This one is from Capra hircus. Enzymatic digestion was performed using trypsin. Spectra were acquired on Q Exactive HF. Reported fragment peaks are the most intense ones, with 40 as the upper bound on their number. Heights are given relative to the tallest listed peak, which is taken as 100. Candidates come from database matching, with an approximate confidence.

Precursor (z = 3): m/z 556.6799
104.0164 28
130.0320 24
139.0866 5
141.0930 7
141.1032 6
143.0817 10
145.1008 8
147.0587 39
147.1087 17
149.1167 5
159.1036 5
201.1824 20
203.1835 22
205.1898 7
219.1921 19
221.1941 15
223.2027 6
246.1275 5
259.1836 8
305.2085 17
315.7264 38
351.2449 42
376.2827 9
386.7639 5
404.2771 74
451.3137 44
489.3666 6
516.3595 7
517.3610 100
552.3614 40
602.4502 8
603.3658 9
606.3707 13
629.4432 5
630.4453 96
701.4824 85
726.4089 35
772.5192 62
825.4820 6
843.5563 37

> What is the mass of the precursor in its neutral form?
Computed: 1667.018 Da. Method: (m/z − 1.00728) × 3.

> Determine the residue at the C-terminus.
K, lysine.

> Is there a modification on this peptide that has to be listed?
Yes. Present: an iTRAQ 8-plex tag on the N-terminus, propionamide on C8 and an iTRAQ 8-plex tag on K10.

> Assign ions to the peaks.
y1 +K[iTRAQ8plex] 451.3137, y2 +T 552.3614, y3 +C[Propionamide] 726.4089, y4 +V 825.4820, b1 +[iTRAQ8plex]-V 404.2771, b2 +L 517.3610, b3 +L 630.4453, b4 +A 701.4824, b5 +A 772.5192, b6 +A 843.5563, a1 376.2827, a2 489.3666, a3 602.4502, internal AA 143.0817, tag ion 305.2085

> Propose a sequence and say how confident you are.
[iTRAQ8plex]-VLLAAAVC[Propionamide]TK[iTRAQ8plex] (highly likely, 90%)

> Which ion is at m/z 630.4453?
The ion b3 gives the peak at m/z 630.4453; it corresponds to the first 3 residues (VLL), charge 1+.

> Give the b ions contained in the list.
b1, b2, b3, b4, b5 and b6.

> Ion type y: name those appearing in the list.
y1, y2, y3 and y4.